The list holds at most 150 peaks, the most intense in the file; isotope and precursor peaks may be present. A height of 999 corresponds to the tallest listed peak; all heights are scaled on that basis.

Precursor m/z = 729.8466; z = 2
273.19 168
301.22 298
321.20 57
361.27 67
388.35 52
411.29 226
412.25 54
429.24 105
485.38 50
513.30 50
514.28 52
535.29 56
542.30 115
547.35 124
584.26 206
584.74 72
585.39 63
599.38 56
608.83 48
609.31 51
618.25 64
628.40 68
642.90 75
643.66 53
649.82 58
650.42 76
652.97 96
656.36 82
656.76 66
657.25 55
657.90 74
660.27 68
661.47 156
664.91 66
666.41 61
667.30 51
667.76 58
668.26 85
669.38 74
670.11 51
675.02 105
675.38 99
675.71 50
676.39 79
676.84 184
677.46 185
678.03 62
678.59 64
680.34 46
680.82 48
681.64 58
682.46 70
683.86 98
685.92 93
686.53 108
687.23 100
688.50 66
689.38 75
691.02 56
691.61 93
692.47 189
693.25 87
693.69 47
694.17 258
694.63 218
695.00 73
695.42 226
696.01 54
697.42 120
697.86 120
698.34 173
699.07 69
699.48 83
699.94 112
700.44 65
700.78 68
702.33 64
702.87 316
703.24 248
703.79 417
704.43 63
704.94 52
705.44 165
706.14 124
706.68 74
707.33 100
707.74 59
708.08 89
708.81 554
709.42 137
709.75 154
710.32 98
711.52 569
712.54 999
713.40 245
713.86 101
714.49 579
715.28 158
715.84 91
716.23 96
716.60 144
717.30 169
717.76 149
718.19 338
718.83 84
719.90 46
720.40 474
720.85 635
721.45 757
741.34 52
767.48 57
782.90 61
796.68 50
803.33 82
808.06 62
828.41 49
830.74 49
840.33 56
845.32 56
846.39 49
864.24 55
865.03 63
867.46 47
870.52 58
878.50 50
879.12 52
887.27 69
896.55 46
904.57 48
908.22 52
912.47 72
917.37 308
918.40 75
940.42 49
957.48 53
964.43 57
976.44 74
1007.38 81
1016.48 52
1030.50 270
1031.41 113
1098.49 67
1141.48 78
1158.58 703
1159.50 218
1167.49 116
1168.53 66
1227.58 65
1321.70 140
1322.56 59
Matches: {"HYQINQQWE(cam)R": "likely"}
Peak assignments:
* 1158.58 = y8
* 720.85 = precursor-H2O 2+
* 917.37 = y6
* 301.22 = b2
* 1030.50 = y7
* 411.29 = b3-H2O
* 1159.50 = y8 13C
* 273.19 = a2
* 661.47 = y9 2+
* 1321.70 = y9
* 547.35 = y3
* 542.30 = b4
* 1031.41 = y7 13C
* 429.24 = b3
* 675.38 = y4
* 656.36 = b5
* 803.33 = y5
* 918.40 = y6 13C
* 912.47 = b7
* 1098.49 = b8
* 361.27 = y2
* 1322.56 = y9 13C
* 514.28 = a4

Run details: Sample: Homo sapiens. Conditions of this sample: strain: primary aortic vascular smooth muscle cells; material: decellularized extracellular matrix; genotype: Sox9 overexpression; treatment: EGFP-CMV-Sox9 adenovirus; cell state: young (early passage). Proteins were subjected to digestion with trypsin. Spectra from Orbitrap Fusion Lumos. Fragment m/z values are accurate only to about 0.5.